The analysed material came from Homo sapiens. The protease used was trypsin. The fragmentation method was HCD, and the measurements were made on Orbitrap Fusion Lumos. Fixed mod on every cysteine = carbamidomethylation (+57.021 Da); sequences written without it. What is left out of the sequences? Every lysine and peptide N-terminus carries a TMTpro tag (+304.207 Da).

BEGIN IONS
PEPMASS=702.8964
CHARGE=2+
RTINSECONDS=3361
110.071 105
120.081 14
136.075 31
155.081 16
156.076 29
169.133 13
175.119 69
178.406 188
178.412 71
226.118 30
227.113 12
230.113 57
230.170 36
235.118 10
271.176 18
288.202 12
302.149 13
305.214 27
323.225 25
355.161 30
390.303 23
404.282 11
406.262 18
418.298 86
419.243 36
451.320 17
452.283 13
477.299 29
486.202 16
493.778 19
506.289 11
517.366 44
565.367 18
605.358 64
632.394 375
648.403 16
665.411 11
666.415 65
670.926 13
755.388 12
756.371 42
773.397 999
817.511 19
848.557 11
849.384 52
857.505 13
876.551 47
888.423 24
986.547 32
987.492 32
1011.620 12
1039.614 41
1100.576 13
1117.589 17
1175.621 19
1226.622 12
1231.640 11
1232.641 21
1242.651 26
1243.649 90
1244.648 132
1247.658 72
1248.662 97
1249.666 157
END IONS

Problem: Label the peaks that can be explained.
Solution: y1 at 175.119; int PQ at 226.118; y2-NH3 at 271.176; y2 at 288.202; whole tag at 305.214; int PQE at 355.161; a1 at 390.303; b1 at 418.298; y3 at 419.243; int PQEM at 486.202; b2 at 517.366; b3 at 632.394; y6-H2O at 755.388; y6-NH3 at 756.371; y6 at 773.397; b5 at 857.505; y7 at 888.423; b6 at 986.547; y8 at 987.492; b7 at 1117.589

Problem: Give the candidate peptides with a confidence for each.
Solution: LVDPQEMLR (confident)

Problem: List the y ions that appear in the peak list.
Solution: y1, y2, y3, y6, y7 and y8.

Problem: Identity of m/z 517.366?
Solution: m/z 517.366 is labelled b2, which refers to the first 2 residues (LV), charge 1+.

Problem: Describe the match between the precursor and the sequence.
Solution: With a calculated m/z of 702.8956, the error comes to +1.1 ppm.